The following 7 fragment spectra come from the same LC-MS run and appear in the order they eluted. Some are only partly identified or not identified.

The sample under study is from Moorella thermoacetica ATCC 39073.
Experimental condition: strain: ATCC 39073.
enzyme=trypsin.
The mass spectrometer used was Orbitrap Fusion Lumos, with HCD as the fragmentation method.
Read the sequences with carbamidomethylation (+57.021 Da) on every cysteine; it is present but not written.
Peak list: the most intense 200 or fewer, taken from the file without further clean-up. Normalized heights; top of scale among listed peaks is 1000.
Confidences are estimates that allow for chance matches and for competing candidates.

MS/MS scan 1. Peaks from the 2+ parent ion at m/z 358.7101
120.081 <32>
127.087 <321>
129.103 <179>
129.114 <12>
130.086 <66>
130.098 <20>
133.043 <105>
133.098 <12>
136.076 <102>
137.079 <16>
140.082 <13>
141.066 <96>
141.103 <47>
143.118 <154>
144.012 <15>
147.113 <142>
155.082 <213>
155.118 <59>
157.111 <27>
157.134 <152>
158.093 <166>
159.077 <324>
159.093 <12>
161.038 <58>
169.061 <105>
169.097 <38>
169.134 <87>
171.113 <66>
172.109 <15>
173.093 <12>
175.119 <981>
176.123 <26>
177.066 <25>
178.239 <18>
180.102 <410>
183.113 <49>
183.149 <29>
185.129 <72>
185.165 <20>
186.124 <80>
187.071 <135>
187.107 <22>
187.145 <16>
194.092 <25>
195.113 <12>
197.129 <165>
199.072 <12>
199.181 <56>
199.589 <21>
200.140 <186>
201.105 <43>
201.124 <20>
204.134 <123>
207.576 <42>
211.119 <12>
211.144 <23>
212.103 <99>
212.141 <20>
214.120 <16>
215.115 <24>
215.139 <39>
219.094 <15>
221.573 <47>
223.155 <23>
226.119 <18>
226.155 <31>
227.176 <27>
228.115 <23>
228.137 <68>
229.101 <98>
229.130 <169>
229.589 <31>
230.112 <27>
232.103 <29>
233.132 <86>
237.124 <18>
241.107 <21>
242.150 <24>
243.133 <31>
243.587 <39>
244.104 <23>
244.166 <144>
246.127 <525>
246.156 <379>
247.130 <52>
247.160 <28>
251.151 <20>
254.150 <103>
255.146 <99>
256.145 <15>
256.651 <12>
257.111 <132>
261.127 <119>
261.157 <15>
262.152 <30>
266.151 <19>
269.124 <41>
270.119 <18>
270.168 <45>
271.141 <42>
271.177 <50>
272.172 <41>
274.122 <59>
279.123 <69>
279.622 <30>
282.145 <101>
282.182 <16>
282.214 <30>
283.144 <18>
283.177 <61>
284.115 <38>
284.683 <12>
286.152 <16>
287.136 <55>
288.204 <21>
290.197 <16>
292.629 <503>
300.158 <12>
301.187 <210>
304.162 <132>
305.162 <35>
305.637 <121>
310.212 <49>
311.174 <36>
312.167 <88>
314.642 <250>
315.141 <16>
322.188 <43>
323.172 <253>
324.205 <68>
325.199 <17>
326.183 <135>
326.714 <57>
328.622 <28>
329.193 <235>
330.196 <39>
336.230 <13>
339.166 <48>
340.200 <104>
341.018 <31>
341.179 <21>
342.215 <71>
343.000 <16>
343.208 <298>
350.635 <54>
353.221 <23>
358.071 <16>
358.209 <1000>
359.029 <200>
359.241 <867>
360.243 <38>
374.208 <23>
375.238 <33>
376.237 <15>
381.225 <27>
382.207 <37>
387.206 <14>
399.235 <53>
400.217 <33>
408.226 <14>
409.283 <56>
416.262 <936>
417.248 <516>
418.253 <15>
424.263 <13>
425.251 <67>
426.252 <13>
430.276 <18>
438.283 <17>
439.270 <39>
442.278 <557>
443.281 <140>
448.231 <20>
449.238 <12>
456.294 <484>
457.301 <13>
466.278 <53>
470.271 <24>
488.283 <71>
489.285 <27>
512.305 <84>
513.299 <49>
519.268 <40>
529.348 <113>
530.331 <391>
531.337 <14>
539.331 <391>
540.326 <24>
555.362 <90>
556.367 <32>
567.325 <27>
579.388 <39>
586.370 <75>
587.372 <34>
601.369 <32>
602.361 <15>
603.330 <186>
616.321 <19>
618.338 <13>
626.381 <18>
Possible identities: unknown

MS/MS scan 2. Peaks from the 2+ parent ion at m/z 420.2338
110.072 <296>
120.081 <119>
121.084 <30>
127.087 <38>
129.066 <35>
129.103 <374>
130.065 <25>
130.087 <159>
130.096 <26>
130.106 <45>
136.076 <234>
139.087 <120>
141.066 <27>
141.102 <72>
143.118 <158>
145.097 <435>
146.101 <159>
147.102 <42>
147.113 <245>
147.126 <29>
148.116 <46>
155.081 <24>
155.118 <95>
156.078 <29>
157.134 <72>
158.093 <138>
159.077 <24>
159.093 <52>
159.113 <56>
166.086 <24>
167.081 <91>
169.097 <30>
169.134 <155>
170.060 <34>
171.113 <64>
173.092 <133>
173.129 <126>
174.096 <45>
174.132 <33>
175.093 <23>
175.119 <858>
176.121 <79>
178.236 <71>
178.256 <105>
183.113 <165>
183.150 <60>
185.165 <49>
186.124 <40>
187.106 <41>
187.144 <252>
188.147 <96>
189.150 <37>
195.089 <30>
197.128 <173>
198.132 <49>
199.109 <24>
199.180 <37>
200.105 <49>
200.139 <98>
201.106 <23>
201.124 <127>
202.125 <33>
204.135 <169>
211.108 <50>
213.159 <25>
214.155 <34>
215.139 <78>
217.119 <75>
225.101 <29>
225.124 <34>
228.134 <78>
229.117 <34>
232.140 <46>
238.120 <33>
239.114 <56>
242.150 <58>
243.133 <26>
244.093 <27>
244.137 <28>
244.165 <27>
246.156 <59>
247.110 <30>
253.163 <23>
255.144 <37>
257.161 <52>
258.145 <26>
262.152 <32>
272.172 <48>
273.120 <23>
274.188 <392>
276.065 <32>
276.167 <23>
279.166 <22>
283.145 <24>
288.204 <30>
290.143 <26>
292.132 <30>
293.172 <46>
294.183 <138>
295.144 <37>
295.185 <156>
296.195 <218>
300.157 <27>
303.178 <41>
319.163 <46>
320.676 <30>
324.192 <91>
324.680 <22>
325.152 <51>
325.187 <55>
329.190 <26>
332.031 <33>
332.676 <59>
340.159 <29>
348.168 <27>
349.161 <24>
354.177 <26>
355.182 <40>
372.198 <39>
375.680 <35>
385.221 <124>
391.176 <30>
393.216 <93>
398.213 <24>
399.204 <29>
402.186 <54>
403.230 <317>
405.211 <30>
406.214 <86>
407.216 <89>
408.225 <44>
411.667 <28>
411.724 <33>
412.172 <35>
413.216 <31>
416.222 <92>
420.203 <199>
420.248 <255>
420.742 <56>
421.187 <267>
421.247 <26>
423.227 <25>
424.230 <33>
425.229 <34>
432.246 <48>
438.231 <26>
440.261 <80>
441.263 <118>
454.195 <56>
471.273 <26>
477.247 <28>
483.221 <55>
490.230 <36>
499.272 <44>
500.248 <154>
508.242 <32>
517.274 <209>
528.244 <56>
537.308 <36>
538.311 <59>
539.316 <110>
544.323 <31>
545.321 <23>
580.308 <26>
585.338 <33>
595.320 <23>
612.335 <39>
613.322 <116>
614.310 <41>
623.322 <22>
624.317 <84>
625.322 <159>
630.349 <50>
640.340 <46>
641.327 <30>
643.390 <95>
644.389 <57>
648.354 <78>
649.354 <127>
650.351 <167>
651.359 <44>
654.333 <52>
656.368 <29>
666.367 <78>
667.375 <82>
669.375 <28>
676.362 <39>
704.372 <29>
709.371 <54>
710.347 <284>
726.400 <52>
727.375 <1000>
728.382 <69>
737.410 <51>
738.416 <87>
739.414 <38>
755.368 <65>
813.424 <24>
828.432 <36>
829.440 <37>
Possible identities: unknown

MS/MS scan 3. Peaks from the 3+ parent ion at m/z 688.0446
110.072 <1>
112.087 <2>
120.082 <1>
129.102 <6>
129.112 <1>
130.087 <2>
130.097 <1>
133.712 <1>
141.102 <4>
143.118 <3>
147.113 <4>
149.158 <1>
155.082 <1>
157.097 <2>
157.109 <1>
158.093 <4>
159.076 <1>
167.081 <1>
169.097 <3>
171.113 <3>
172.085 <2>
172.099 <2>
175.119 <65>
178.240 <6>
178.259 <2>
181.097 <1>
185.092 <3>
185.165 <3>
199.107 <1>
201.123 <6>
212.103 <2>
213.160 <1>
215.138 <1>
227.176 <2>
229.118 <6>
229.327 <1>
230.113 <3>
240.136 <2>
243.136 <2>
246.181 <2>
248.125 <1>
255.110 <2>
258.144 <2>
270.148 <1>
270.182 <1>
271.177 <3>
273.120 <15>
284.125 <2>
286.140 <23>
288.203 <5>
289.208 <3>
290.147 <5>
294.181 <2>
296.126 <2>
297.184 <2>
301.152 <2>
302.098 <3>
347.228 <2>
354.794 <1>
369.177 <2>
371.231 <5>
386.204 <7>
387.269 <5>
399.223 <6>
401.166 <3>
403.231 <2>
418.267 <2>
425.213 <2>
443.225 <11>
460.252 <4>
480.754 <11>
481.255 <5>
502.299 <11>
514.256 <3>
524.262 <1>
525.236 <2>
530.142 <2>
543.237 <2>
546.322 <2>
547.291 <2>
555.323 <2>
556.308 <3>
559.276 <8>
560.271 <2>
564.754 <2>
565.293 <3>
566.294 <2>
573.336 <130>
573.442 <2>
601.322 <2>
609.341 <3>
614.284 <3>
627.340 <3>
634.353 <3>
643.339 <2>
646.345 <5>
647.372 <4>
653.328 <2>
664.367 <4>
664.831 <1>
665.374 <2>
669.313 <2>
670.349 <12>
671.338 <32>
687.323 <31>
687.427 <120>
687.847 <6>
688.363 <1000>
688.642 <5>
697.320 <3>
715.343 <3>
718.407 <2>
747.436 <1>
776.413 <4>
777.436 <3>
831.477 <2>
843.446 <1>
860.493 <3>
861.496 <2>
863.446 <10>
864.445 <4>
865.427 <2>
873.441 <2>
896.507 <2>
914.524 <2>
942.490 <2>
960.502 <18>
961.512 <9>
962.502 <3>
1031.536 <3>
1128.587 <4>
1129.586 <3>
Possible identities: no peptide assigned

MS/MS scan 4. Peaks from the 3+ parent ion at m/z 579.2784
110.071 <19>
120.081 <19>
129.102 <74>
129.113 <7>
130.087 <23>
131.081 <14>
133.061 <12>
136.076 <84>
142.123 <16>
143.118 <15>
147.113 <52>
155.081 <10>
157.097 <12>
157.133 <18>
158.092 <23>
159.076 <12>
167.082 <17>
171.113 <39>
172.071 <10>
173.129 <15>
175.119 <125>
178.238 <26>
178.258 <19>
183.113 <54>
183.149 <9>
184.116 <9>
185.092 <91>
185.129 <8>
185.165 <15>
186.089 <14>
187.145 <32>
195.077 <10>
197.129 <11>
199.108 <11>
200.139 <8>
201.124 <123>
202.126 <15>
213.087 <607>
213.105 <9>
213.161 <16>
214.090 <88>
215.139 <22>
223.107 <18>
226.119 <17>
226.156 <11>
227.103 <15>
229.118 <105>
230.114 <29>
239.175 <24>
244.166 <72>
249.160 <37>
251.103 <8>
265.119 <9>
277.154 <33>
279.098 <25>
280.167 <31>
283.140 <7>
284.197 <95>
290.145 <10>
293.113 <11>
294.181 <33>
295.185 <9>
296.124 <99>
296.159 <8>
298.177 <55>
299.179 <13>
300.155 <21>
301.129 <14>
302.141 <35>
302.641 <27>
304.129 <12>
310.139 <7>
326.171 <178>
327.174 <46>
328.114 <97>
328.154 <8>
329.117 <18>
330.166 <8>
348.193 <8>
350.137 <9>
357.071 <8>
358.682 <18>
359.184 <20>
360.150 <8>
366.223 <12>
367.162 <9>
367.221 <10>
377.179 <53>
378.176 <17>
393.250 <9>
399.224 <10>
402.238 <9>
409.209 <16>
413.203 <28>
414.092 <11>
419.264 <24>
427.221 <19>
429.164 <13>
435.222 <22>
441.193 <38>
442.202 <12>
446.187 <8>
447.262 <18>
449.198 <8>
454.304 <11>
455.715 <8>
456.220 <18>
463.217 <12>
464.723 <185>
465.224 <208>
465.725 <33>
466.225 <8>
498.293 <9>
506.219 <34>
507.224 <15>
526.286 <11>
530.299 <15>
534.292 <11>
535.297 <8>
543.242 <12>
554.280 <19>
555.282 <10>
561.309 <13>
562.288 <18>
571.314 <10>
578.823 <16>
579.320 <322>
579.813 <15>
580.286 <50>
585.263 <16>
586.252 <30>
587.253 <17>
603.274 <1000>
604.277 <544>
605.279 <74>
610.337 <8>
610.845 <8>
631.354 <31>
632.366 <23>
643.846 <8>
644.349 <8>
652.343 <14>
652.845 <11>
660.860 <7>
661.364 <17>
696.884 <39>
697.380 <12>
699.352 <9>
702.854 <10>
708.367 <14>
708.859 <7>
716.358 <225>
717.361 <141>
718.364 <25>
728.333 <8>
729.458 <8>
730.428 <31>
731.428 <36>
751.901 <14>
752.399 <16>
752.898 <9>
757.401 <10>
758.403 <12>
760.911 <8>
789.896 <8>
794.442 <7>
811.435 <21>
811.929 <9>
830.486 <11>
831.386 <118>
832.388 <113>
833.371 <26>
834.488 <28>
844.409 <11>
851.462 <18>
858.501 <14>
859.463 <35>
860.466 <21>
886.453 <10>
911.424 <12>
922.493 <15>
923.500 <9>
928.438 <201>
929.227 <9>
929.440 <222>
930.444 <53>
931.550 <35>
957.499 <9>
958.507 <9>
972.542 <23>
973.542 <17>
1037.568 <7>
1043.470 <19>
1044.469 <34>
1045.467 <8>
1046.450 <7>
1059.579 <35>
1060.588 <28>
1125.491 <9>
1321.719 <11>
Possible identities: no reliable match
Several fragments fit a peptide of similar m/z: IDPDIPESDR [z=2] - 175.119 y1+, 229.118 b2+, 290.145 y2+, 326.171 b3+, 377.179 y3+, 506.219 y4+, 554.280 b5+, 603.274 y5+, 716.358 y6+, 831.386 y7+, 928.438 y8+, 1043.470 y9+

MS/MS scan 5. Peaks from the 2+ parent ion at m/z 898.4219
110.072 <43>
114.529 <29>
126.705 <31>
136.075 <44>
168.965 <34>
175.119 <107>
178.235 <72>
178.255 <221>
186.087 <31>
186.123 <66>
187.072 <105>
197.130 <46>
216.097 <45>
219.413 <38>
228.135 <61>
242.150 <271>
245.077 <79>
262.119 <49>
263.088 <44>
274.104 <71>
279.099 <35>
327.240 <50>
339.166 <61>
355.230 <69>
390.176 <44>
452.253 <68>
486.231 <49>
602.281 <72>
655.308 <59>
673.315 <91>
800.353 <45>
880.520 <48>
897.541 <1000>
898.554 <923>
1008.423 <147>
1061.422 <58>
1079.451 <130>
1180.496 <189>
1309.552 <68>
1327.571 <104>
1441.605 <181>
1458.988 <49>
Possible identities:
  AGLINFTAGKEDATSGED	0.90
PTMs: none
Error: +1.1 ppm
Residues the ladder does not order: A1-L3, G9-G16, E17-D18
Peak identities: 186.123 internal GK, 187.072 internal DA, 228.135 internal IN, 242.150 b3+, 245.077 y2-H2O+, 262.119 internal NF, 263.088 y2+, 274.104 internal SGE, 327.240 a4+, 355.230 b4+, 452.253 b5-NH3+, 1008.423 y10+, 1079.451 y11+, 1180.496 y12+, 1309.552 y13-H2O+, 1327.571 y13+, 1441.605 y14+

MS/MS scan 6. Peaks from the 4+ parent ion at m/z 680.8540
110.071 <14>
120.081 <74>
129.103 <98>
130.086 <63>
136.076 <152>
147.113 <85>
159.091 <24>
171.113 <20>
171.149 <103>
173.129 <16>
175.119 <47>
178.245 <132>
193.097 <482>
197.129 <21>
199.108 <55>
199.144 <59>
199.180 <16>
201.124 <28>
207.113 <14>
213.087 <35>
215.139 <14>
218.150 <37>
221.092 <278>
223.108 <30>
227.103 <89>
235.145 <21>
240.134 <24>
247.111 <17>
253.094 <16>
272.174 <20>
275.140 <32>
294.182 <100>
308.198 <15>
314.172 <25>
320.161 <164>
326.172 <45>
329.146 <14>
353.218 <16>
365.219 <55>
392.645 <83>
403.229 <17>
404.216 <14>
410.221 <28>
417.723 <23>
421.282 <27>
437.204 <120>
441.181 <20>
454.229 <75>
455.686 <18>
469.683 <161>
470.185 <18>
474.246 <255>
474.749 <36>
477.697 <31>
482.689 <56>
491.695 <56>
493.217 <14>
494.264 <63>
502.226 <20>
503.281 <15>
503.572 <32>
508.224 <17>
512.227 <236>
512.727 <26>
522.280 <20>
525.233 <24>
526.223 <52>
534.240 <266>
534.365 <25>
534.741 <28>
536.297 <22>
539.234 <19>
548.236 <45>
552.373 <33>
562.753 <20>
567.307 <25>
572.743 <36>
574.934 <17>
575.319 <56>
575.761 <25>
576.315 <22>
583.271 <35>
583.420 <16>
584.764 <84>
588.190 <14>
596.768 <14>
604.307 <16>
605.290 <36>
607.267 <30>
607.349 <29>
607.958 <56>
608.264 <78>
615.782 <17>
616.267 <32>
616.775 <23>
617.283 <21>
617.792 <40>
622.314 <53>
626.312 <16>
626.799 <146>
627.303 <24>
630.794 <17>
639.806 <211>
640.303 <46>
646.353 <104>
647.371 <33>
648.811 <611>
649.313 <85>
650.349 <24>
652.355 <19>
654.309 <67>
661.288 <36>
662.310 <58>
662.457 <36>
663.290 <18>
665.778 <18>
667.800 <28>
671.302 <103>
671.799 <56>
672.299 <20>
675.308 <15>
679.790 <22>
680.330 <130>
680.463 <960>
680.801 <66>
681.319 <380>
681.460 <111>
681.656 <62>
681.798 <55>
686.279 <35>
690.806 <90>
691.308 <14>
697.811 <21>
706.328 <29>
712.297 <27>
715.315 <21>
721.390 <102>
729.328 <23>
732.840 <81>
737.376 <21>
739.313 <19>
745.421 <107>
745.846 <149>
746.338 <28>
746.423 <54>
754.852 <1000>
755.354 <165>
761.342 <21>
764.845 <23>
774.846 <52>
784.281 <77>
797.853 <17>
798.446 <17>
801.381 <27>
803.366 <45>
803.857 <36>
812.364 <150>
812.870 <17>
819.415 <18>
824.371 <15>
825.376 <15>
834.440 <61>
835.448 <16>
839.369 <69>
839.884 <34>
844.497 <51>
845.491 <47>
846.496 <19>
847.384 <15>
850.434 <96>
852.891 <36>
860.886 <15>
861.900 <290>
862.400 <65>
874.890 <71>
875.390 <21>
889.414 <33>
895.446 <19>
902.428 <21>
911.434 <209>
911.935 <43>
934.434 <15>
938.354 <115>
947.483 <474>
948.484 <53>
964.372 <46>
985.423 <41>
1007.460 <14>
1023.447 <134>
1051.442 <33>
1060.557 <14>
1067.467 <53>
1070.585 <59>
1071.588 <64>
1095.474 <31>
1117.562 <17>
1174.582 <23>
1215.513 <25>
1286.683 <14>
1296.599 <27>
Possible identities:
  LKHDIPDLDELEKGPWPSFVADAK	0.35
  something else	0.65
Peak identities: 110.071 imm(H), 120.081 imm(F), 129.103 y1-H2O+, 130.086 y1-NH3+, 147.113 y1+, 159.091 imm(W), 201.124 y2-NH3+, 218.150 y2+, 404.216 y4+, 410.221 b7++, 417.723 y8++, 494.264 b4+, 503.281 y5+, 607.349 b5+, 650.349 y6+, 737.376 y7+, 834.440 y8+, 835.448 y8+ iso1, 1117.562 y10+, 1174.582 y11+

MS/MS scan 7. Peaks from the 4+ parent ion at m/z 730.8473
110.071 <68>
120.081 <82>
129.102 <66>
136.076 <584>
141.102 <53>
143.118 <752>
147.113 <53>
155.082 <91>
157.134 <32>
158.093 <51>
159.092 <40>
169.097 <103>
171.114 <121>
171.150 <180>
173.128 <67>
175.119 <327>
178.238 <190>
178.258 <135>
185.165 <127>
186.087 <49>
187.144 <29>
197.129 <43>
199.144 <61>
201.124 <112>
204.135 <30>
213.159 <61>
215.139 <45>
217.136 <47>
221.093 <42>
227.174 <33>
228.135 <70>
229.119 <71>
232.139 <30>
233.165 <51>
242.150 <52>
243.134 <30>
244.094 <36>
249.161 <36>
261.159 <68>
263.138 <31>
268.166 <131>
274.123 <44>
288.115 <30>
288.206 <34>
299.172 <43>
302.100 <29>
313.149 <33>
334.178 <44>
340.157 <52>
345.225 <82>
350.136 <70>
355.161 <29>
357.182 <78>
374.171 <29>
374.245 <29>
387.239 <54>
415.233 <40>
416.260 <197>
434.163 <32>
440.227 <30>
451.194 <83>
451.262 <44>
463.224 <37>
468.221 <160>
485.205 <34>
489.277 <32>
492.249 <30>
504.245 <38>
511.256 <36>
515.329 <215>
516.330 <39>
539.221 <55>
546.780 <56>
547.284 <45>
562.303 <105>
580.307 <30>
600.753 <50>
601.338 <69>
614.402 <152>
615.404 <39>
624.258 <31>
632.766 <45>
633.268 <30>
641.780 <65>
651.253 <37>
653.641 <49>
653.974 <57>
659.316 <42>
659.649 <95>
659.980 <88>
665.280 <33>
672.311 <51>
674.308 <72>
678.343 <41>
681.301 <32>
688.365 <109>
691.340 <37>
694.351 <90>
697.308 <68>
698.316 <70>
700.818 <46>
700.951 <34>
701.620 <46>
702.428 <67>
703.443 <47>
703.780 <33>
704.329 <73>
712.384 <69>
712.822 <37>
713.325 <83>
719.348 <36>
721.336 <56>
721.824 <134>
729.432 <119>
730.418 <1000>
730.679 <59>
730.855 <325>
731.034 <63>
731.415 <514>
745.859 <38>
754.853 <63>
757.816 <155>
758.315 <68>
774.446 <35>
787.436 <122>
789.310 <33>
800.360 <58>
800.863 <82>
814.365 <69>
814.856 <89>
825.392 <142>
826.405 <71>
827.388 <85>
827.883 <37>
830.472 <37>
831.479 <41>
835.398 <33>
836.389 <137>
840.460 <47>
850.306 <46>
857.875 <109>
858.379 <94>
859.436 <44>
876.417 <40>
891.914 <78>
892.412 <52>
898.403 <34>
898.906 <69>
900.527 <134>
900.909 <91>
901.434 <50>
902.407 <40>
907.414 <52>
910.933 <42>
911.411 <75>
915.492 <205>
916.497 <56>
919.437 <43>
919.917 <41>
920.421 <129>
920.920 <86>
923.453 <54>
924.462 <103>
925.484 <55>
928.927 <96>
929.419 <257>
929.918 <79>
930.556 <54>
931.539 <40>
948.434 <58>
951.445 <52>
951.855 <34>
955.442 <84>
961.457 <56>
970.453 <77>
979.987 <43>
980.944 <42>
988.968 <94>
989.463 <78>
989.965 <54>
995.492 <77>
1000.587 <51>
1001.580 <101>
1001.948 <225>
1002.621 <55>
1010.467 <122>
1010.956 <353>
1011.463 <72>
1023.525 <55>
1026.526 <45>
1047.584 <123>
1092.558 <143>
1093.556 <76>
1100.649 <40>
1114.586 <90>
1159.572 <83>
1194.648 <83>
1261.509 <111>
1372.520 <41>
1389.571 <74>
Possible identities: unidentified